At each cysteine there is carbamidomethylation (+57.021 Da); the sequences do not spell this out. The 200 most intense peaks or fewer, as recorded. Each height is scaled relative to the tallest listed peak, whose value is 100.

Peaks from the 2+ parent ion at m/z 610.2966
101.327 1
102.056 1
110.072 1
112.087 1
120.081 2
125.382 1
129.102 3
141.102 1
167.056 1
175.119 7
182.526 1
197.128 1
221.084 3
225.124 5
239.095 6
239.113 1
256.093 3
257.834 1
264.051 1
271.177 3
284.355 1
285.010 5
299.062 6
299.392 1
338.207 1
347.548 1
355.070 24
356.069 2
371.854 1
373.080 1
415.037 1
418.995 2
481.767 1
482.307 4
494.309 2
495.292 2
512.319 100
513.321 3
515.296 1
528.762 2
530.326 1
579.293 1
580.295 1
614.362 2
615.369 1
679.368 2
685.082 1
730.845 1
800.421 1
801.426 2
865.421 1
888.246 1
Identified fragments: none
Interpretation: no peptide assigned
Observed mass: 1218.579 Da

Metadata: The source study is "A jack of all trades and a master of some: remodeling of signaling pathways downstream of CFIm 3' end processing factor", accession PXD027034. Sample species: Homo sapiens. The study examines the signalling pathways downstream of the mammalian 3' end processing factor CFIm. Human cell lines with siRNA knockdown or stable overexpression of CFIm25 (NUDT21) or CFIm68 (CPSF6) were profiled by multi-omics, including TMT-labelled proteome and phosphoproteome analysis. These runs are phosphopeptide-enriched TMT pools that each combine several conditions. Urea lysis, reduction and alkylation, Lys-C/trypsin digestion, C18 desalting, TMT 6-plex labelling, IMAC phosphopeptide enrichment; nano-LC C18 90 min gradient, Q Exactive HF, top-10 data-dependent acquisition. Conditions of this sample: material: cultured cells (cell line). What were the spectra measured on? Q Exactive HF.